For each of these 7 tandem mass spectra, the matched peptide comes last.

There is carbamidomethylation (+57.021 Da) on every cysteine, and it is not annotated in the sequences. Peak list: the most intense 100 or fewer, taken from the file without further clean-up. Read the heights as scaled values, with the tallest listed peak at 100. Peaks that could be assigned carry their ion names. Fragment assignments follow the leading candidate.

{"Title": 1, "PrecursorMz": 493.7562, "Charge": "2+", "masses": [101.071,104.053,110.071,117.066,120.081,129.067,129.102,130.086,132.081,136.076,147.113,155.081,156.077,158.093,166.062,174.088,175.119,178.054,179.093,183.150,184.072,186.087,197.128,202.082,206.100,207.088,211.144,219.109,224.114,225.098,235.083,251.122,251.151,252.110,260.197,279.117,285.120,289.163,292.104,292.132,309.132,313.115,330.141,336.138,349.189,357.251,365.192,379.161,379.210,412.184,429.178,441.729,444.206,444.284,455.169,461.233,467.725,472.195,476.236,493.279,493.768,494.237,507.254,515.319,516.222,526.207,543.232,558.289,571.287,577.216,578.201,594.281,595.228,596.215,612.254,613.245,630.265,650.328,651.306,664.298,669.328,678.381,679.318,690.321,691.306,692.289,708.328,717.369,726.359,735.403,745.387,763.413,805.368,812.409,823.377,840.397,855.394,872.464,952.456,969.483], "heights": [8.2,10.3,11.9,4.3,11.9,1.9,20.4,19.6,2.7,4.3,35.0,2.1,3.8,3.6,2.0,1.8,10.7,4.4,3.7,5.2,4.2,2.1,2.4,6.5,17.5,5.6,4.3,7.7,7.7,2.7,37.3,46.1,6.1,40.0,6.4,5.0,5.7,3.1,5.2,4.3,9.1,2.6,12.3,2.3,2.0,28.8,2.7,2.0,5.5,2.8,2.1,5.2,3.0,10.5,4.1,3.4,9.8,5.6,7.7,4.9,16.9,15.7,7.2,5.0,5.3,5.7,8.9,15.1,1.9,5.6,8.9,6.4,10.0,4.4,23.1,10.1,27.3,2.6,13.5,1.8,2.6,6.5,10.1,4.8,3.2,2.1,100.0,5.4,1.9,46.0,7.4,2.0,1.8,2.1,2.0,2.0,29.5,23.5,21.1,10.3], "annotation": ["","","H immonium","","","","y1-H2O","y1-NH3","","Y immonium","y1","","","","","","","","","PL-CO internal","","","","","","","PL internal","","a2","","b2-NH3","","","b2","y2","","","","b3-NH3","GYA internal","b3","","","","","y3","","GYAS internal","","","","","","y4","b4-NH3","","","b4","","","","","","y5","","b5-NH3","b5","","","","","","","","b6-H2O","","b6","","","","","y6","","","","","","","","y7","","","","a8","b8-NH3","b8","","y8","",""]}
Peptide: NHGYASPLK
Confidence: confident, 99%

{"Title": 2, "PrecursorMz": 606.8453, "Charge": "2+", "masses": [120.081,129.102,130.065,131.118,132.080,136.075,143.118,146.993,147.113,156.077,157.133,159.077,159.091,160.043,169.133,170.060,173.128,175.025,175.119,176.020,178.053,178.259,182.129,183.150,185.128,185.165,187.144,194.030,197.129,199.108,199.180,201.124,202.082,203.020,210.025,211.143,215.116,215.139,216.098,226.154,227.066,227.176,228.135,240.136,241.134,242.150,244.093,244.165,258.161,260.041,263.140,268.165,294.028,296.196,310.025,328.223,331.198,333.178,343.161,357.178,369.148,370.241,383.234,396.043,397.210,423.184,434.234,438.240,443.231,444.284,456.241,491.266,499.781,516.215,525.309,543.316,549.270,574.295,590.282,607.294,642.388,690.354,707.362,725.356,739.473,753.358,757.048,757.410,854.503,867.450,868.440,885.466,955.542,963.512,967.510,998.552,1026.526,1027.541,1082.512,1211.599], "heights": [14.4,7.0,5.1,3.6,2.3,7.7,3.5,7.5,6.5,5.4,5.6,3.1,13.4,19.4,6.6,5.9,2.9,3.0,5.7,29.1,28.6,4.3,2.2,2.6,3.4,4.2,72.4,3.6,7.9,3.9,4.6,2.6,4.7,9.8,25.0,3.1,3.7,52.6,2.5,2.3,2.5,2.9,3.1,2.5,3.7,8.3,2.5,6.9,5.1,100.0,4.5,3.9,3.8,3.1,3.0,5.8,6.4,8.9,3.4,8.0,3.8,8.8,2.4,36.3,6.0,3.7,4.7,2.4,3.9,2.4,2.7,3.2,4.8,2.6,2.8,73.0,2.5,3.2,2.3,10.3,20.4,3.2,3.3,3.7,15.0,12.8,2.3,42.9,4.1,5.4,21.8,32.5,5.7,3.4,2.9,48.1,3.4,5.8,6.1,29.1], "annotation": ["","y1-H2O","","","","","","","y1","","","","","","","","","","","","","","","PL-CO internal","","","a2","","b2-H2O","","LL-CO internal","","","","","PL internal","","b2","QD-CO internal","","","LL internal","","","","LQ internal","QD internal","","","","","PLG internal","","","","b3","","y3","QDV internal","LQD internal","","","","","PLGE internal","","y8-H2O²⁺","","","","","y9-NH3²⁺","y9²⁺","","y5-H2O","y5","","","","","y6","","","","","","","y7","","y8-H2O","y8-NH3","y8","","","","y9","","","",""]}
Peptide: TLLQDVPLGEK
Confidence: confident, 99%

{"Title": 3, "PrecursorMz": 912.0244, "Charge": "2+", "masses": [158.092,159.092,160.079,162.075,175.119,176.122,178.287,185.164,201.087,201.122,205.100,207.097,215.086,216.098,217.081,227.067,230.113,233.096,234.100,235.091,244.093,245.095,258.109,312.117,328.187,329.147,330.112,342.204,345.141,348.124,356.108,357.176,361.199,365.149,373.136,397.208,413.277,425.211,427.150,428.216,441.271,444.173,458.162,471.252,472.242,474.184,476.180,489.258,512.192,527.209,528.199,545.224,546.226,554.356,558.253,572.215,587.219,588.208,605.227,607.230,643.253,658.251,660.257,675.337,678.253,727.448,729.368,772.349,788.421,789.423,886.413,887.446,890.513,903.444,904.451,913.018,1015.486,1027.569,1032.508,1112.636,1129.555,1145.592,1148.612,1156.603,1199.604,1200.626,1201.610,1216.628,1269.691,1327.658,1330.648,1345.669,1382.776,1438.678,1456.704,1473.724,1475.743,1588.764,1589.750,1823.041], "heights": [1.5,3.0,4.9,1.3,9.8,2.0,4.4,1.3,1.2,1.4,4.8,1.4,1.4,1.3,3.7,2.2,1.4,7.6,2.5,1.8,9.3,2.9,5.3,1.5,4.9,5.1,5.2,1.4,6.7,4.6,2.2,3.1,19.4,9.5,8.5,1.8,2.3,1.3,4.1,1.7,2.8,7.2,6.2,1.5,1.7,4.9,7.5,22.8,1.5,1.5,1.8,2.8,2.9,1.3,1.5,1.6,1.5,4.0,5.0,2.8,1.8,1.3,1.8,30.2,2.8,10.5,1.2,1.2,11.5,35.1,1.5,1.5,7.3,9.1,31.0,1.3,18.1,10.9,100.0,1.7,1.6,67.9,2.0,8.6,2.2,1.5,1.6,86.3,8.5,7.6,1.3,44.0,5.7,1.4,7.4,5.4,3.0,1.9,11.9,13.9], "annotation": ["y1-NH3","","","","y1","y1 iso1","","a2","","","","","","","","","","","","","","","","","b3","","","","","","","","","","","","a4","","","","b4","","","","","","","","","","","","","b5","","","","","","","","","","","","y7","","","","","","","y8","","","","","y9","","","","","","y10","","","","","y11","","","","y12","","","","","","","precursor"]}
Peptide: VLDILLEHYPALITGR
Confidence: probable, 90%

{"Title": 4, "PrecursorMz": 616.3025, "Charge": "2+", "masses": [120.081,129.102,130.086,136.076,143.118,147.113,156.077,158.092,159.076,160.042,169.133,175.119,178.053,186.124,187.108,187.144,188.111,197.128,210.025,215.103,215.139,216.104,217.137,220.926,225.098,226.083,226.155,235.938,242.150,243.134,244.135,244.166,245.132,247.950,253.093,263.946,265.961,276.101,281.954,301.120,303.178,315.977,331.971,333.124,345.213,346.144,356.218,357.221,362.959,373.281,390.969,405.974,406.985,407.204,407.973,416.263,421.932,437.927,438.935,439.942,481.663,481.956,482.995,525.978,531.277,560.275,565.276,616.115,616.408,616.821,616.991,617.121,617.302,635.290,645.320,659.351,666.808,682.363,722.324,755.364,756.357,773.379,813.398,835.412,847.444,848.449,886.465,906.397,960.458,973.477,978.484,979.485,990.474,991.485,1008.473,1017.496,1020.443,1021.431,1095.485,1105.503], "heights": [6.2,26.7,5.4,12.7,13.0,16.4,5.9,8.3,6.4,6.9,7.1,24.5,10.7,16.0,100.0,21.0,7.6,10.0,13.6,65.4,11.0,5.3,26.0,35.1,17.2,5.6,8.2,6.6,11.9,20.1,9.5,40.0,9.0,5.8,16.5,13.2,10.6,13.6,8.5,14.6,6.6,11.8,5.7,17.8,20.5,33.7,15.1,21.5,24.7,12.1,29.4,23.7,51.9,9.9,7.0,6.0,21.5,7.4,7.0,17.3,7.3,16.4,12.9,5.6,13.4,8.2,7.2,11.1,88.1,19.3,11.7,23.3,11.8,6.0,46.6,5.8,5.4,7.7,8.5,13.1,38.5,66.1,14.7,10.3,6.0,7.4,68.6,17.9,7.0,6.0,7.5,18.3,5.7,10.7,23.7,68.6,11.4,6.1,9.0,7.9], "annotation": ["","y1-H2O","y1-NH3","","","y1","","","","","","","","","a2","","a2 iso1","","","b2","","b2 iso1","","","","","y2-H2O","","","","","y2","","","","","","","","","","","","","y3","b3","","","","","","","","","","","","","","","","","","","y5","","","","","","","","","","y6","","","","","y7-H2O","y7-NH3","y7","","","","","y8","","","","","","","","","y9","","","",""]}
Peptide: DVMLQNGETPK
Confidence: confident, 99%

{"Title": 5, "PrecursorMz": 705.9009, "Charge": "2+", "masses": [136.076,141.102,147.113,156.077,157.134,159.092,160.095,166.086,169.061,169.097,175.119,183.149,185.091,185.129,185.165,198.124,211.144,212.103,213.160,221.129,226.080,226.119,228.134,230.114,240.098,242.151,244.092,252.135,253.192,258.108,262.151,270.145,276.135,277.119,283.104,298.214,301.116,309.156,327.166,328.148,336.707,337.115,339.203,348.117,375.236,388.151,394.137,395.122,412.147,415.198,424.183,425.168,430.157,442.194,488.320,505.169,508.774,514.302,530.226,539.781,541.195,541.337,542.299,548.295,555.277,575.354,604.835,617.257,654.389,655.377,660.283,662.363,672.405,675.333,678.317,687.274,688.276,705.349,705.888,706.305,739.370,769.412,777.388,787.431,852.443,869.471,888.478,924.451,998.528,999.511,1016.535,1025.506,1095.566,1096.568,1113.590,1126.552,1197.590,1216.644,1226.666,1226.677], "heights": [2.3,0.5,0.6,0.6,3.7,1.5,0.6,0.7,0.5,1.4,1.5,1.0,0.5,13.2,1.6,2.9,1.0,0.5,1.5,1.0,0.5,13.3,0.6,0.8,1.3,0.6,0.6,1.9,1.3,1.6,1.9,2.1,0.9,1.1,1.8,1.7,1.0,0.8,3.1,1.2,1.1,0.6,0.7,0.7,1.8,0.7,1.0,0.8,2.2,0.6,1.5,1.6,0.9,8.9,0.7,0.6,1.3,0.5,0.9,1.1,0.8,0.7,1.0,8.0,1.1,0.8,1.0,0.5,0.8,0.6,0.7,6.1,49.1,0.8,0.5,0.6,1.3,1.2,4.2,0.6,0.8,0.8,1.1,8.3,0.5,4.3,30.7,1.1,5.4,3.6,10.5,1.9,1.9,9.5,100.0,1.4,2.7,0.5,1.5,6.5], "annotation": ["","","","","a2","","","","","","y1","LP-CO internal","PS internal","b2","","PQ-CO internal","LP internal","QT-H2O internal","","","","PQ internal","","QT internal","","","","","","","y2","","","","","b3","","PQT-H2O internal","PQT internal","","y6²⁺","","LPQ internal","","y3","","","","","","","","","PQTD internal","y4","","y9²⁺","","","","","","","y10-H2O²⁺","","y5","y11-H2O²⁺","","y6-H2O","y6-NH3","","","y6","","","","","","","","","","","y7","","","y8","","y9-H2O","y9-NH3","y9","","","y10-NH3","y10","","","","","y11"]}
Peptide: LALPQTDPSLLSR
Confidence: confident, 99%

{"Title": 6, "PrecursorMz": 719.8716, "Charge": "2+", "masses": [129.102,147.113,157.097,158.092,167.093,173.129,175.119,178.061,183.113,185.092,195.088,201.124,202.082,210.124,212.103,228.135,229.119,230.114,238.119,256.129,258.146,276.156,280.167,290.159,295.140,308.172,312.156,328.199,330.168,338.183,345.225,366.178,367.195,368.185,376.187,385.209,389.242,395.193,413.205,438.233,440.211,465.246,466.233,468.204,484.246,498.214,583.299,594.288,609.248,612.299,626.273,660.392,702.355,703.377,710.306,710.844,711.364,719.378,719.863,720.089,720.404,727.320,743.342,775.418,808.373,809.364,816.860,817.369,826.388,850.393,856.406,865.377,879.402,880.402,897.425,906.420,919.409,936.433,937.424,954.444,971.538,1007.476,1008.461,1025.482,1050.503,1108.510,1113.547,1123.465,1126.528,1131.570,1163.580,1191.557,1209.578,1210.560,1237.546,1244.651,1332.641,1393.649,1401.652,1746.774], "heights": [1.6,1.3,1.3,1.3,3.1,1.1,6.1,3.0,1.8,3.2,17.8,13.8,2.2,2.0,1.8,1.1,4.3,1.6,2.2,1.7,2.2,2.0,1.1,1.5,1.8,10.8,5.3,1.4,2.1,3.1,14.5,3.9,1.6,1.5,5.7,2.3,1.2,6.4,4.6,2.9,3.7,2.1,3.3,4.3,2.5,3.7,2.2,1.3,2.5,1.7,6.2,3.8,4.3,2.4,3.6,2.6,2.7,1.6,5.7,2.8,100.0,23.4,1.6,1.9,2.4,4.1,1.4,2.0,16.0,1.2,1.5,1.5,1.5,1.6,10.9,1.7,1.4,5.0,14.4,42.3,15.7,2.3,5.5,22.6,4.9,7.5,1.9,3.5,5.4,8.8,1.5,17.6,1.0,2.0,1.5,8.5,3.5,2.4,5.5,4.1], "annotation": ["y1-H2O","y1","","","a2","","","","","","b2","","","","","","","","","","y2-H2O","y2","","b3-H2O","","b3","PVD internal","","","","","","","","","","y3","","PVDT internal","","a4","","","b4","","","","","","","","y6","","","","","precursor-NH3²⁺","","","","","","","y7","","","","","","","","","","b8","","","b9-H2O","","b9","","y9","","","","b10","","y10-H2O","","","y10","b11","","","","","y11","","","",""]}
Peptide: GHLCPVDTGLIEK
Confidence: confident, 99%

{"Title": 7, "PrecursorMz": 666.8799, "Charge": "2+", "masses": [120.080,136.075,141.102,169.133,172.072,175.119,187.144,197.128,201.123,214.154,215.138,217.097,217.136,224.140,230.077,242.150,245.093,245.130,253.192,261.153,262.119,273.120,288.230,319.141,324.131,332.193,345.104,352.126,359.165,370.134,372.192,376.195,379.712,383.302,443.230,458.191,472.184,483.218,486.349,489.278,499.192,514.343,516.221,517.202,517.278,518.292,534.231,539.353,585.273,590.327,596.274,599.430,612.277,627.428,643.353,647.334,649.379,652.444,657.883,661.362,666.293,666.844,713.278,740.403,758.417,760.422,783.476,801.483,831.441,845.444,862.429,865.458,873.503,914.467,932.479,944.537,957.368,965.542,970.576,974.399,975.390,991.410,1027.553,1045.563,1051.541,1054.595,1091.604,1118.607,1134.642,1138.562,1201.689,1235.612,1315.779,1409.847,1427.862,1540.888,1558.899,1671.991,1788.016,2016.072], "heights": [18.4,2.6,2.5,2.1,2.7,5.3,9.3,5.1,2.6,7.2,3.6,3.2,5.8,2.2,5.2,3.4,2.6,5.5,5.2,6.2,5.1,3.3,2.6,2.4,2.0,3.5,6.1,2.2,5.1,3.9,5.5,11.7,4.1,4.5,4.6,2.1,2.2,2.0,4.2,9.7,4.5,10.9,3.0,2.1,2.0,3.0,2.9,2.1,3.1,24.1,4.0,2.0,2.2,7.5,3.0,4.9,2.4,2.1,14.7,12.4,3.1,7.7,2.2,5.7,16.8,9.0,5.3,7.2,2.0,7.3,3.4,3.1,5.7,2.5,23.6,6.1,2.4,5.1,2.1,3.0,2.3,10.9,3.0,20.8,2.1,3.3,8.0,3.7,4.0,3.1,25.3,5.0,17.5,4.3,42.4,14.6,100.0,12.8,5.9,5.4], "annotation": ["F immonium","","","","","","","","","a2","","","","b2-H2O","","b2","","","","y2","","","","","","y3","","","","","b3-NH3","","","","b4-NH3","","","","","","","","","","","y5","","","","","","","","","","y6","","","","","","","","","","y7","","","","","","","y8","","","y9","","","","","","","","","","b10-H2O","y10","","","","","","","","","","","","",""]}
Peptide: QLFALLESVANK
Confidence: probable, 90%

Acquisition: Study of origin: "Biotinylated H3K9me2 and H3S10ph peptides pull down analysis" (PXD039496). The sample was prepared from Mus musculus. The enzyme used for digestion was trypsin. The peptides were measured on Orbitrap Fusion Lumos. Peaks come from MaxQuant's processed lists, in which most multiply charged fragments are given as 1+.